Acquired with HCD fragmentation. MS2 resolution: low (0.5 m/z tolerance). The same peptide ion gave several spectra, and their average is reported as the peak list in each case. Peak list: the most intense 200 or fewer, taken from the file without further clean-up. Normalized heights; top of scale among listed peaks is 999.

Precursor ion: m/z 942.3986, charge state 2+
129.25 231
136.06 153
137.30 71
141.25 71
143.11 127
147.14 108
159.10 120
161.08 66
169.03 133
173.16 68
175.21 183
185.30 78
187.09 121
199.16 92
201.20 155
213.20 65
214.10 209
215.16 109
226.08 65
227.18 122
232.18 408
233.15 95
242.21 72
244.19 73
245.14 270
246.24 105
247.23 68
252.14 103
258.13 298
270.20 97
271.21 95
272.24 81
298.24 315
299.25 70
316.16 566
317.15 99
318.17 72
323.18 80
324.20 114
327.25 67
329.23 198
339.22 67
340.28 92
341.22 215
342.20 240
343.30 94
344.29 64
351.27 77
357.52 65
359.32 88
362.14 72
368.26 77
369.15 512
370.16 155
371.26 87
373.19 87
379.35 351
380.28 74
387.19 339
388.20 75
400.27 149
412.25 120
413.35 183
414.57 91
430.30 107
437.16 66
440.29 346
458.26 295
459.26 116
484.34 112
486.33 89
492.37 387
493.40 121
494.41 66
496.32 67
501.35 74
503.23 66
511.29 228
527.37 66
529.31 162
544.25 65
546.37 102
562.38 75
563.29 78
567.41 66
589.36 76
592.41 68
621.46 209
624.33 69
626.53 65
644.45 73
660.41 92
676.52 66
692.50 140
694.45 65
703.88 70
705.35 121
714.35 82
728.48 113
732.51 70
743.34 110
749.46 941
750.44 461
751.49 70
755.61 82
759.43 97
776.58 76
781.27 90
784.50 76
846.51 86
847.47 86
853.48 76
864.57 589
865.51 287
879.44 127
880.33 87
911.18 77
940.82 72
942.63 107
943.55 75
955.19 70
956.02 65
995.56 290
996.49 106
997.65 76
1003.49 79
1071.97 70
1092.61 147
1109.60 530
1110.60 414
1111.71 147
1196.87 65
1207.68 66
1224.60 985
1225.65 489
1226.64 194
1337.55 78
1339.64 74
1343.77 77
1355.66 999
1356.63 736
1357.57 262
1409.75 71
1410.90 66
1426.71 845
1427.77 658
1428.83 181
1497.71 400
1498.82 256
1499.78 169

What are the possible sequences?
EDAAAAMDNMDGAELFGR (secure)

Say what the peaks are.
y12 1355.66
y11 1224.60
y7 749.46
y13 1426.71
y12 iso1 1356.63
y13 iso1 1427.77
y8 864.57
b3 316.16
y10 1109.60
b4-18 369.15
y11 iso1 1225.65
y7 iso1 750.44
y10 iso1 1110.60
y2 232.18
y14 1497.71
y4 492.37
y3 379.35
b5-18 440.29
b4 387.19
b3-18 298.24
b5 458.26
y9 995.56
y8 iso1 865.51
b2 245.14
y14 iso1 1498.82
b6-18 511.29
y5 621.46
y1 175.21
b6 529.31
b4-18 iso1 370.16
y6 692.50
b2-18 227.18
y4 iso1 493.40
b5 iso1 459.26
a5 430.30
y9 iso1 996.49
b7 660.41
a4 359.32
y8-18 846.51
b10-17 1003.49
y12-18 1337.55
b4 iso1 388.20
a6 501.35
y3 iso1 380.28
y7-17 732.51